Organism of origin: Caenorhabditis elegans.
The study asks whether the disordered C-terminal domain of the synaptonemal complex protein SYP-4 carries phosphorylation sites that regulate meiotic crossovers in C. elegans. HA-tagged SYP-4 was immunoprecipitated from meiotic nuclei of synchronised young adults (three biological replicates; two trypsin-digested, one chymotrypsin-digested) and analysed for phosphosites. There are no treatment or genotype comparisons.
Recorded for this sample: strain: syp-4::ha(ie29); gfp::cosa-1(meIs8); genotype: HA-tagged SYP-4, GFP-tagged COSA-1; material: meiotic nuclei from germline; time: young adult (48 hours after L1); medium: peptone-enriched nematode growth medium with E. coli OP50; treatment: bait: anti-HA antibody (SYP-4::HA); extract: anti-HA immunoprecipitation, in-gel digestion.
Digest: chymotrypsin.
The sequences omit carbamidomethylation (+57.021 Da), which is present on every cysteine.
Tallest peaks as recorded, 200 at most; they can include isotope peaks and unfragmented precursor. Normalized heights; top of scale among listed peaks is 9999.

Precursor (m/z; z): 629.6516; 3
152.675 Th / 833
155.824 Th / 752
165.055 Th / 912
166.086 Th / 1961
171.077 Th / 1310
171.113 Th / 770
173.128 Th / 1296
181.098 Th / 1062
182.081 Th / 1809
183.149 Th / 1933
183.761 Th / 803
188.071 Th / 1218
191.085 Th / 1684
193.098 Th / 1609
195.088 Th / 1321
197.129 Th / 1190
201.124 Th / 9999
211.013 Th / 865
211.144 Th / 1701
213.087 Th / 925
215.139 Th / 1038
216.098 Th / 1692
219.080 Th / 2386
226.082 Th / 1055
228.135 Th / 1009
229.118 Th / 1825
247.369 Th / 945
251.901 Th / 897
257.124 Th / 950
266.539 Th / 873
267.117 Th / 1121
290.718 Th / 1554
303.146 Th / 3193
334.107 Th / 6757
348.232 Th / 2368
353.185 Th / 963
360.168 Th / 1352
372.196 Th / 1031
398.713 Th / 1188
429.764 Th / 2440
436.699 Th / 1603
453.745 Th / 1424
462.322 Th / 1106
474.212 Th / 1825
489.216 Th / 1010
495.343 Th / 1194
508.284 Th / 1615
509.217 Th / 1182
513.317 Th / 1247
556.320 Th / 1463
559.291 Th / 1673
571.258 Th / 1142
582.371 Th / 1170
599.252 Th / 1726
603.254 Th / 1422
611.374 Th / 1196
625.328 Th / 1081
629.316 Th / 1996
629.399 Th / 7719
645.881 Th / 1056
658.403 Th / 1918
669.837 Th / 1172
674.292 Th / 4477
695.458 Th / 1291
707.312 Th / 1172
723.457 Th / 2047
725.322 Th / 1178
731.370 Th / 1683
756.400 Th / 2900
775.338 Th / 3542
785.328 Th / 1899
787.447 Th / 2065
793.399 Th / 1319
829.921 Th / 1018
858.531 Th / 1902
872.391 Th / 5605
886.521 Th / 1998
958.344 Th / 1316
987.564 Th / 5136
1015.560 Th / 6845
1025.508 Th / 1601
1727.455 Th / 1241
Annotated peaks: 166.086 [y1], 201.124 [a2], 229.118 [b2], 303.146 [y2], 360.168 [y3], 436.699 [y8²⁺], 474.212 [y4], 495.343 [internal LKRP], 508.284 [b8²⁺], 513.317 [b4], 603.254 [y5], 674.292 [y6], 695.458 [a6], 723.457 [b6], 775.338 [y7], 829.921 [y14²⁺], 872.391 [y8], 886.521 [b7], 987.564 [a8], 1015.560 [b8]
Call: DLKRPIYEPTAENGHF, probability 0.99
Modified residues: none | Formula: C85H127N23O26 | Mass error: +0.4 ppm | Matched intensity: 38% | Cleavages seen: 12 of 15 | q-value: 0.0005 | Taxon: Caenorhabditis elegans | Measured neutral mass: 1885.933 Da | Order taken from the database: D1-L2, K3-R4, P5-I6